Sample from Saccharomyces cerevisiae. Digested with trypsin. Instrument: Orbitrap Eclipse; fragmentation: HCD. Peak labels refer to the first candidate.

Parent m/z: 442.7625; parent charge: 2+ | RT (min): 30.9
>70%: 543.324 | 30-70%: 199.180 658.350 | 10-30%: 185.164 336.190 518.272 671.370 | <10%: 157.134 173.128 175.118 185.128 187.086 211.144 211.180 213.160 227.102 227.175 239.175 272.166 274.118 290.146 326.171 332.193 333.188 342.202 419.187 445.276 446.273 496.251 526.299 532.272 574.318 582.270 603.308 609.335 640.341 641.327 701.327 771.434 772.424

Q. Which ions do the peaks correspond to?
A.
- y1 +R, 175.118
- y3 +AS, 333.188
- y4 +L, 446.273
- y5 +P, 543.324
- y5 2+, 272.166
- y6 +D, 658.350
- y7 +I, 771.434
- b2 +II, 227.175
- b3 +D, 342.202
- y5-NH3, 526.299
- y6-H2O, 640.341
- y6-NH3, 641.327
- a2, 199.180
- int LA-CO, 157.134
- int LA, 185.128
- int PL, 211.144
- int IDP, 326.171

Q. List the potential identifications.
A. IIDPLASR
Confidence: very high
Other contenders: none found

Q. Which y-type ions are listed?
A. y1, y3, y4, y5, y6 and y7.

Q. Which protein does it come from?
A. Replication factor C subunit 2 (RFC2, P40348), residues 176 to 183.